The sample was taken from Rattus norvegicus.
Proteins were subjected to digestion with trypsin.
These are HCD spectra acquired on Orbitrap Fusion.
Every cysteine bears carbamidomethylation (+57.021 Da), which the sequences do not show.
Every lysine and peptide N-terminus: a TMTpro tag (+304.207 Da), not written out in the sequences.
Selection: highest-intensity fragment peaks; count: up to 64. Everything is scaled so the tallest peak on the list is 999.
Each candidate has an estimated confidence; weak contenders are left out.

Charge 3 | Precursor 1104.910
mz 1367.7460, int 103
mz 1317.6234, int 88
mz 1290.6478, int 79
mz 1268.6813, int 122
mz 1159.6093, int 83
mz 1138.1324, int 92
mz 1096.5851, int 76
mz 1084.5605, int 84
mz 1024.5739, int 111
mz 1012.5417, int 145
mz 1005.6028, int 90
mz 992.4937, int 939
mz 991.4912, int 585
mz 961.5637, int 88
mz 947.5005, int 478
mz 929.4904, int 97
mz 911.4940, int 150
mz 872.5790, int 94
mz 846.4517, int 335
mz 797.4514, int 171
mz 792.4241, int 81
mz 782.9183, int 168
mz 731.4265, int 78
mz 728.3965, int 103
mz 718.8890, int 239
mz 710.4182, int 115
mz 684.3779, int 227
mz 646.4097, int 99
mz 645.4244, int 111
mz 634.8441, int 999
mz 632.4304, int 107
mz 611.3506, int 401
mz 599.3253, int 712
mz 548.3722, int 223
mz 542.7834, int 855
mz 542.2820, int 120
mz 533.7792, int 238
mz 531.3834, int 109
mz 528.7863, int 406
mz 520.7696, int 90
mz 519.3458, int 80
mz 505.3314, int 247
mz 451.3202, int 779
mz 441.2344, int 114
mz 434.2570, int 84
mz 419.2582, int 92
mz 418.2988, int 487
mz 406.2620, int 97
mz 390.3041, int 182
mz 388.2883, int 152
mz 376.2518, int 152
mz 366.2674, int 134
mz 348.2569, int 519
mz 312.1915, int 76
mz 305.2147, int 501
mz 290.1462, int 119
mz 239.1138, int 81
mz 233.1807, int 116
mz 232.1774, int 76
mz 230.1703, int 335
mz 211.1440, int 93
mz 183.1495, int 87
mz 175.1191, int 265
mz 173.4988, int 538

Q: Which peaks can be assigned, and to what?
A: 451.3202: y1 +K | 611.3506: y2 +C | 710.4182: y3 +V | 797.4514: y4 +S | 911.4940: y5 +N | 1012.5417: y6 +T | 1159.6093: y7 +F | 1290.6478: y8 +M | 418.2988: b1 +I | 505.3314: b2 +S | 731.4265: b4 +PE | 846.4517: b5 +D | 947.5005: b6 +T | 1084.5605: b7 +H | 542.7834: b7++ | 599.3253: b8++ +L | 1268.6813: b9 +A | 634.8441: b9++ | 1367.7460: b10 +V | 684.3779: b10++ | 929.4904: b6-H2O | 533.7792: b7-H2O++ | 718.8890: b11-H2O++ | 782.9183: b12-H2O++ | 390.3041: a1 | 183.1495: internal PL-CO | 211.1440: internal PL | 239.1138: internal TH | 312.1915: internal PLT | 441.2344: internal PLTE | 305.2147: tag ion

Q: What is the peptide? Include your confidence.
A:
1. ISPEDTHLAVSQPLTEMFTNSVCK, probability 99%

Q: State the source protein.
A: Small glutamine-rich tetratricopeptide repeat-containing protein beta (Sgtb, Q80W98), residues 45 to 68.

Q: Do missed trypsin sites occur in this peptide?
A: Missed sites: 0.

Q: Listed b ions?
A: b1, b2, b4, b5, b6, b7, b8, b9 and b10.